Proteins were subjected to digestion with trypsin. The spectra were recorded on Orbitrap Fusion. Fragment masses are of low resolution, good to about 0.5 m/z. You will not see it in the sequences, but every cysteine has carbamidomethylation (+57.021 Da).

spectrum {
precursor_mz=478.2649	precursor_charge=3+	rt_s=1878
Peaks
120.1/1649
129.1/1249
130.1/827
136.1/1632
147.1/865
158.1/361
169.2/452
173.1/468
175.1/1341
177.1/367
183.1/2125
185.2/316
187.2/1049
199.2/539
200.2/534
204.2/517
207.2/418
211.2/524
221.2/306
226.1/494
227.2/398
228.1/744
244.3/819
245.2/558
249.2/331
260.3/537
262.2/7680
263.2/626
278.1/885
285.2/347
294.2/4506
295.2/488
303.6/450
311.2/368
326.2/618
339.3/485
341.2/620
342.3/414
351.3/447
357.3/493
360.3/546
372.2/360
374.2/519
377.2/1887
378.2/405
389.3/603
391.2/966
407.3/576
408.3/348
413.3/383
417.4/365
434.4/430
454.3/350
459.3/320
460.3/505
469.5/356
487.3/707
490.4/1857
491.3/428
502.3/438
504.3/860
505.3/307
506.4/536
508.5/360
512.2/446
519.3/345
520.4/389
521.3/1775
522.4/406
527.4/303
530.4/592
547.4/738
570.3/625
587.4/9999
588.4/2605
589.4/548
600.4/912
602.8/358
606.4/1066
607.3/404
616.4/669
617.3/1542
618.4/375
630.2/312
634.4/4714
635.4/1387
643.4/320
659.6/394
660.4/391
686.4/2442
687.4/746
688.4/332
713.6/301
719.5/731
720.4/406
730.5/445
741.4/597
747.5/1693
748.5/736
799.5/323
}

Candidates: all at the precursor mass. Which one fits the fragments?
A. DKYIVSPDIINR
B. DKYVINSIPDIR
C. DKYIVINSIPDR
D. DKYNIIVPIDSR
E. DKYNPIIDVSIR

DKYNIIVPIDSR, listed as D. Matching b and y ions: 9 for A, 7 for B, 11 for C, 18 for D and 12 for E.

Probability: 99%
Explained peaks: {"587.4": "y5", "262.2": "y2", "634.4": "b5", "294.2": "y5++", "588.4": "y5 isotope", "686.4": "y6", "377.2": "y3", "490.4": "y4", "521.3": "b4", "747.5": "b6", "136.1": "immonium Y", "617.3": "b5-NH3", "635.4": "b5 isotope", "175.1": "y1", "606.4": "a5", "391.2": "y7-H2O++", "504.3": "b4-NH3", "244.3": "b2 or y2-H2O", "687.4": "y6 isotope", "748.5": "b6 isotope", "407.3": "b3", "491.3": "y4 isotope", "522.4": "b4 isotope", "378.2": "y3 isotope", "618.4": "b5-NH3 isotope", "799.5": "y7", "505.3": "b4-NH3 isotope"}